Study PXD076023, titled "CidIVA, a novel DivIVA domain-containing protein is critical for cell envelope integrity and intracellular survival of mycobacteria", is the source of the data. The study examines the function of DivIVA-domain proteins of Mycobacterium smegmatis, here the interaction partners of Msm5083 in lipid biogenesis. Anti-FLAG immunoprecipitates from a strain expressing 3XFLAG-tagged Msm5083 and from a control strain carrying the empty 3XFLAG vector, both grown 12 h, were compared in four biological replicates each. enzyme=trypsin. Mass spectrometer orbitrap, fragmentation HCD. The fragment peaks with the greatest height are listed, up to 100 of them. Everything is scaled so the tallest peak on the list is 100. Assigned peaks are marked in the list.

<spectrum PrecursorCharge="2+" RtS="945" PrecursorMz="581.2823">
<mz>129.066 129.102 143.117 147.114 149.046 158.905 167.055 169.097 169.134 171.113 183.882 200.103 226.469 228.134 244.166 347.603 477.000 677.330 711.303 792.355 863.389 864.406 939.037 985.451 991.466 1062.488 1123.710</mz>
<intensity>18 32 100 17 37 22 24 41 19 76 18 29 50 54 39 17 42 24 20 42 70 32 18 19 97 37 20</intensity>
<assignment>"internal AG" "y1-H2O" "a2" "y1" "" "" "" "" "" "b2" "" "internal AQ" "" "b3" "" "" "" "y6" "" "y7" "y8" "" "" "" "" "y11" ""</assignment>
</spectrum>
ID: VAGAADAQEVCK, confident
Molecular formula: C47H80N14O18S
Calculated mass: 1160.5496 Da
Precursor error: +0.4 ppm
Measured neutral mass: 1160.550 Da